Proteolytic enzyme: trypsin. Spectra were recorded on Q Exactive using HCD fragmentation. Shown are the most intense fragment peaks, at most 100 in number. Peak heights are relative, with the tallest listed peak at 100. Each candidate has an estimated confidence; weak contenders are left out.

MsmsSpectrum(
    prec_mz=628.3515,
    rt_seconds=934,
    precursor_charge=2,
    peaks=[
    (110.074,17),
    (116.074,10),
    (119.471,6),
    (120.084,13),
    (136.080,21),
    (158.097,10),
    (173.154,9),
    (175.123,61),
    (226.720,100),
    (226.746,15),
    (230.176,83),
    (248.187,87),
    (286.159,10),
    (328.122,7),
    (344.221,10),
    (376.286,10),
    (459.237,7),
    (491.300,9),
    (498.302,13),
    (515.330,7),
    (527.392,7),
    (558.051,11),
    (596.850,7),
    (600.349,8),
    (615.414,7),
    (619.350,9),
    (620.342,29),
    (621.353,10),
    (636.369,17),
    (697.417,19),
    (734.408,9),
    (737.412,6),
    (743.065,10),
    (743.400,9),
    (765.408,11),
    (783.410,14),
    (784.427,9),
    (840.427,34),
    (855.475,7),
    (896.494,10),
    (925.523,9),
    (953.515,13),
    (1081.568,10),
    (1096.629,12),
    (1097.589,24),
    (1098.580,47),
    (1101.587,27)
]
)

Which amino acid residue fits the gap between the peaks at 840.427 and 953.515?
Delta = 113.088; match: leucine or isoleucine (L/I) (residue mass 113.084).

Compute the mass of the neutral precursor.
That works out to 1254.688 Da: (m/z − 1.00728) × 2.

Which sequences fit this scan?
[TMT6plex]-NFEYGIQR
Probability: 0.99

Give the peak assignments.
120.084 = Imm-F, 136.080 = Imm-Y, 158.097 = y1-NH3, 175.123 = y1, 230.176 = whole tag, 286.159 = y2-NH3, 344.221 = b1, 491.300 = b2, 619.350 = precursor-H2O^2, 620.342 = b3, 621.353 = b3 isotope, 636.369 = y5, 765.408 = y6, 783.410 = b4, 784.427 = b4 isotope, 840.427 = b5, 925.523 = a6, 953.515 = b6, 1081.568 = b7

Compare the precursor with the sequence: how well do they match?
We calculate m/z 628.3353, so the error is +25.8 ppm.

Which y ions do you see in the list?
y1, y5 and y6.

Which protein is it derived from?
Protein Ycf2 (ycf2-A, P56786), residues 752 to 759; it is shared, with other genes numbering 1.